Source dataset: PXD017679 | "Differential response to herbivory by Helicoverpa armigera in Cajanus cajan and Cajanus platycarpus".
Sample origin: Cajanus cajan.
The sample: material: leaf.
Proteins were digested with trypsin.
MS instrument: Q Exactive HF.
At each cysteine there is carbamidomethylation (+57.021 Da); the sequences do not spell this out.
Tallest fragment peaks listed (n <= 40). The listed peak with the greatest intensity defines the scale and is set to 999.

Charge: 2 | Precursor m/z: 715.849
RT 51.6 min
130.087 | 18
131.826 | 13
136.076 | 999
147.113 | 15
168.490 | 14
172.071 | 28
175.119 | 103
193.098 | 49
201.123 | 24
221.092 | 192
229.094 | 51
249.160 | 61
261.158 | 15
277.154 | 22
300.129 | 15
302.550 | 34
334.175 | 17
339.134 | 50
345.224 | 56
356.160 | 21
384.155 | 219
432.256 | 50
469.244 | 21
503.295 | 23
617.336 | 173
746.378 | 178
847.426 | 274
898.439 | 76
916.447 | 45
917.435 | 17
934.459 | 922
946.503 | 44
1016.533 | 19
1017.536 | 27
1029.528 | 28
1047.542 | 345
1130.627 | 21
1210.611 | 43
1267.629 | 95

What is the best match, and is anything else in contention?
YGYLSTENASAVR
Estimated probability: 99%

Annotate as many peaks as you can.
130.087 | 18 ?
131.826 | 13 ?
136.076 | 999 imm. Y
147.113 | 15 ?
168.490 | 14 ?
172.071 | 28 ?
175.119 | 103 y1
193.098 | 49 a2
201.123 | 24 int. LS
221.092 | 192 b2
229.094 | 51 ?
249.160 | 61 int. YL-CO
261.158 | 15 ?
277.154 | 22 int. YL
300.129 | 15 ?
302.550 | 34 ?
334.175 | 17 int. GYL
339.134 | 50 ?
345.224 | 56 y3
356.160 | 21 a3
384.155 | 219 b3
432.256 | 50 y4
469.244 | 21 ?
503.295 | 23 y5
617.336 | 173 y6
746.378 | 178 y7
847.426 | 274 y8
898.439 | 76 ?
916.447 | 45 y9-H2O
917.435 | 17 y9-NH3
934.459 | 922 y9
946.503 | 44 ?
1016.533 | 19 ?
1017.536 | 27 ?
1029.528 | 28 y10-H2O
1047.542 | 345 y10
1130.627 | 21 ?
1210.611 | 43 y11
1267.629 | 95 y12

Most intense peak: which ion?
The m/z 136.076 peak is imm. Y, meaning the immonium ion of tyrosine.